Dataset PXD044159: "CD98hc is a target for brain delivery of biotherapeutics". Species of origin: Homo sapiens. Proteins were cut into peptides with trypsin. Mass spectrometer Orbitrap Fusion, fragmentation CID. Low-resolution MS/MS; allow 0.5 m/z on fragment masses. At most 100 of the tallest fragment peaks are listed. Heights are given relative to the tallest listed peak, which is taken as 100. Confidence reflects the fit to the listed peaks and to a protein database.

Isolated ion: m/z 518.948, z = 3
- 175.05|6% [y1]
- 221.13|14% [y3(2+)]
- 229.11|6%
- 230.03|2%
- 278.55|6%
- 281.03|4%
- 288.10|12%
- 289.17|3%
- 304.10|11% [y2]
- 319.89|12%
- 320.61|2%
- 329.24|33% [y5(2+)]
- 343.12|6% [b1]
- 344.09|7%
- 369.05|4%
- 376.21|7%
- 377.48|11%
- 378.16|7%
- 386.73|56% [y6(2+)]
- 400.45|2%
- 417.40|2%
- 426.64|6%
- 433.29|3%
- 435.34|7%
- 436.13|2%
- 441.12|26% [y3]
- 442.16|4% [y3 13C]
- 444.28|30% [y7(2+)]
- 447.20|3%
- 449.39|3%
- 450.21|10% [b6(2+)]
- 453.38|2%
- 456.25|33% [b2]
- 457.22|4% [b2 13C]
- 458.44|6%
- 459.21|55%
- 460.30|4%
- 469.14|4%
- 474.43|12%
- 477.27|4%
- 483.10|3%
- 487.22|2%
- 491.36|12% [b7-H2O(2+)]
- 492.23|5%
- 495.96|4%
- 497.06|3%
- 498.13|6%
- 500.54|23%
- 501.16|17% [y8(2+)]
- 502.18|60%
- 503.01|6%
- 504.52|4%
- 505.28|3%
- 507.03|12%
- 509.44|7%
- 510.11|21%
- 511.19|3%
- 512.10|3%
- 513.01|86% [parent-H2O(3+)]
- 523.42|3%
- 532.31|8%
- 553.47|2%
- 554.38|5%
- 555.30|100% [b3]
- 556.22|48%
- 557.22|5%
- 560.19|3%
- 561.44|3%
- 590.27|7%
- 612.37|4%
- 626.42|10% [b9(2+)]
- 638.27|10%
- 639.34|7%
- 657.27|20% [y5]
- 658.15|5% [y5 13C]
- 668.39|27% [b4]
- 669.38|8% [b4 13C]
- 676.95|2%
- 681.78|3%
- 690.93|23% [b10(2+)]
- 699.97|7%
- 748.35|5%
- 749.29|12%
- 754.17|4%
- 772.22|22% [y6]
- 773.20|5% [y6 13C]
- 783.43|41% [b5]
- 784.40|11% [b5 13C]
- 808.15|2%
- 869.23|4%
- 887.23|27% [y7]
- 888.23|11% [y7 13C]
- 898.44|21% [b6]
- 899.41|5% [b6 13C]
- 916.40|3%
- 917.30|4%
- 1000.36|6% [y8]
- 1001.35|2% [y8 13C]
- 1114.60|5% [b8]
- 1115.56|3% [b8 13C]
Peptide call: [+229.1629]-ILVLDDTN[+0.9840]HER
Conf.: 99%
Other candidates: n/a
PTMs: a TMT 6/10/11-plex tag on the N-terminus and deamidation on N8 | Theoretical neutral mass: 1553.8252 Da | Share of listed intensity explained: 58% | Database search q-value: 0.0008 | Protein: 2',3'-cyclic-nucleotide 3'-phosphodiesterase (CNP, P09543) | Protein positions: 118-128 | Protein's organism: Homo sapiens | Observed mass: 1553.822 Da | Order not fixed by the main ion series: T7-N8